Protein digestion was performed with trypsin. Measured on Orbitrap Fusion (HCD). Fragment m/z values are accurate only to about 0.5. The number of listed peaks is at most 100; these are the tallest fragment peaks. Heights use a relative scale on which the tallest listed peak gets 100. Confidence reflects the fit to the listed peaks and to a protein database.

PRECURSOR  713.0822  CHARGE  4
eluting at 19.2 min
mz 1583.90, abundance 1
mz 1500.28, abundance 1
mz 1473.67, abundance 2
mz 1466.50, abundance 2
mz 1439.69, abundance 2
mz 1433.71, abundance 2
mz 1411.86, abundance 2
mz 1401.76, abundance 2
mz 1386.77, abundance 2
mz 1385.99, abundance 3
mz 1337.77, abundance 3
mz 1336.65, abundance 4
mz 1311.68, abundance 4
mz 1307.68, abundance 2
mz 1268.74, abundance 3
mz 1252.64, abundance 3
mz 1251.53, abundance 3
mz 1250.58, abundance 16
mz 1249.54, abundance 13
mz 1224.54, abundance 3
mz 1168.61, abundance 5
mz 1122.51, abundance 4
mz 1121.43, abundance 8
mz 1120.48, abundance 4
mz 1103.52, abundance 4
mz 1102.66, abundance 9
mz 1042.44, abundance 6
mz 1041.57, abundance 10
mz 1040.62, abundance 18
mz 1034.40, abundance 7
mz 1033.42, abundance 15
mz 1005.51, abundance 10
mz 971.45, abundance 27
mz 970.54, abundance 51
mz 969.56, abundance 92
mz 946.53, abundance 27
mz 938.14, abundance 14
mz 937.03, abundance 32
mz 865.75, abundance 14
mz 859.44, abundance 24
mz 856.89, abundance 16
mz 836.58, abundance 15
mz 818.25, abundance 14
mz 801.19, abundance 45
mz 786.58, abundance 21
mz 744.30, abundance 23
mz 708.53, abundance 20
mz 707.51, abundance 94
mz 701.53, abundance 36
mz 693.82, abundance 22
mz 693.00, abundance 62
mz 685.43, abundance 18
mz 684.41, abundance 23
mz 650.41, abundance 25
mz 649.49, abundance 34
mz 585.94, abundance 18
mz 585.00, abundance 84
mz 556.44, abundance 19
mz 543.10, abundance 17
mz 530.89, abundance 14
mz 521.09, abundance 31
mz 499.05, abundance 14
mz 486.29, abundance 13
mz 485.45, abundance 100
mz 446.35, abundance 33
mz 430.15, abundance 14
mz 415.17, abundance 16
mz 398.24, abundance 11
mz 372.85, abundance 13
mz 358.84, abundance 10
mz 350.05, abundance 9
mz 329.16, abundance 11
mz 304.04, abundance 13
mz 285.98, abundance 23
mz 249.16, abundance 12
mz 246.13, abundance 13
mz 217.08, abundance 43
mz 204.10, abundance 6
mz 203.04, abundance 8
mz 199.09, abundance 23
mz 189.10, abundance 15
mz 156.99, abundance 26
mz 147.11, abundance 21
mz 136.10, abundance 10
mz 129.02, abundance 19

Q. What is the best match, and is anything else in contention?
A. GTQRSDVDSSSESESEGAAPSTPRVQGK
Posterior probability: 99%
Alternative assignments: none in contention

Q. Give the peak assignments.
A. {"y9²⁺": 485.45, "y9": 969.56, "y12²⁺": 585.00, "y14²⁺": 693.00, "y9 iso1": 970.54, "y16²⁺": 801.19, "y13²⁺": 649.49, "y10²⁺": 521.09, "b9": 946.53, "b8": 859.44, "y6": 684.41, "b7": 744.30, "y1": 147.11, "y1-H2O": 129.02, "y11²⁺": 556.44, "y10": 1040.62, "y17-NH3²⁺ or y17-H2O²⁺": 856.89, "b25-H2O²⁺": 1250.58, "b10": 1033.42, "b8²⁺": 430.15, "y17²⁺": 865.75, "b7²⁺": 372.85, "b12": 1249.54, "y10 iso1": 1041.57, "b10 iso1": 1034.40, "y12": 1168.61, "b11": 1120.48, "b13": 1336.65, "b13 iso1": 1337.77}